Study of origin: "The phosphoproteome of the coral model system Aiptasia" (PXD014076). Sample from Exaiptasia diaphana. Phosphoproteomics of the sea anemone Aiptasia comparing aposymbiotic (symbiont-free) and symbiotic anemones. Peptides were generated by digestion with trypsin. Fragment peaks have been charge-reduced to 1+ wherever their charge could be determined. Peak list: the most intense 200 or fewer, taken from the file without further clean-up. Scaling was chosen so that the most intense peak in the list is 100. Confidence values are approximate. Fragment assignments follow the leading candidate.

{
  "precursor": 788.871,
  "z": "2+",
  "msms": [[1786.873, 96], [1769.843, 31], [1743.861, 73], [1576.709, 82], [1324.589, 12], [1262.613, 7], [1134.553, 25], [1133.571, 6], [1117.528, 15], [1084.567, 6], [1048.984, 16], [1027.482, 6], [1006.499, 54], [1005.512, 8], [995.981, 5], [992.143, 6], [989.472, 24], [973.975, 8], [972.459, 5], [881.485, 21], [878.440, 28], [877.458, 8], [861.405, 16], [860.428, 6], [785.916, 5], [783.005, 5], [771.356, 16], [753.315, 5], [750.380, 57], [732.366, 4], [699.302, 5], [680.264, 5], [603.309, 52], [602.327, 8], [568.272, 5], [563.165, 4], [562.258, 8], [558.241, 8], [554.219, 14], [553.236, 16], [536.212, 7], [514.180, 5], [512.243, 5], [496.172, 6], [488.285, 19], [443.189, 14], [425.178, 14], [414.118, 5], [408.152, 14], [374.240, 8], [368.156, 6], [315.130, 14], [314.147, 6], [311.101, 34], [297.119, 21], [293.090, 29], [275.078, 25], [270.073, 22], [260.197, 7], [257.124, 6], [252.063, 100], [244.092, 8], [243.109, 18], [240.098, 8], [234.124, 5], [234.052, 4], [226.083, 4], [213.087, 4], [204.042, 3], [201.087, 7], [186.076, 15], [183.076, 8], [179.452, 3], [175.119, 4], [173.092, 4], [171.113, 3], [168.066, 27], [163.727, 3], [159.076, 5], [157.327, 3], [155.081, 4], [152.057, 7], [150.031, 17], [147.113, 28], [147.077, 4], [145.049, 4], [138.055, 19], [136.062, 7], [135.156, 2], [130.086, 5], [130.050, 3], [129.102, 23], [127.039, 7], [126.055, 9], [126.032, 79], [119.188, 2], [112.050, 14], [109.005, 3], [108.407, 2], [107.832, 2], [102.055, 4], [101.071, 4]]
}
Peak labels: y(1) +K = 147.11 | y(2) +I = 260.20 | y(3) +N = 374.24 | y(4) +N = 488.29 | y(5) +N(+0.98) = 603.31 | y(6) +F = 750.38 | y(7) +Q = 878.44 | y(8) +Q = 1006.50 | y(9) +Q = 1134.55 | y(10) +Q = 1262.61 | b(2) +EA = 201.09 | b(3) +N = 315.13 | b(4) +Q = 443.19 | b(6) +QQ = 699.30 | y(1)-H2O = 129.10 | y(1)-NH3 = 130.09 | y(7)-NH3 = 861.41 | y(8)-NH3 = 989.47 | y(9)-NH3 = 1117.53 | b(2)-H2O = 183.08 | b(3)-H2O = 297.12 | b(4)-H2O = 425.18 | b(5)-H2O = 553.24 | b(5)-NH3 = 554.22 | a(1) = 102.06 | a(2) = 173.09 | ANQ internal = 314.15 | imm. Q = 101.07
Possible peptides:
1. EANQQQQFN(+0.98)NNIK (confidence 95%)
PTMs: deamidation on N9; Theoretical neutral mass: 1575.7277 Da; Matched intensity: 33%; Bonds covered: 11 of 12; Neutral mass: 1575.727 Da; Residues whose order the peaks leave open: E1-A2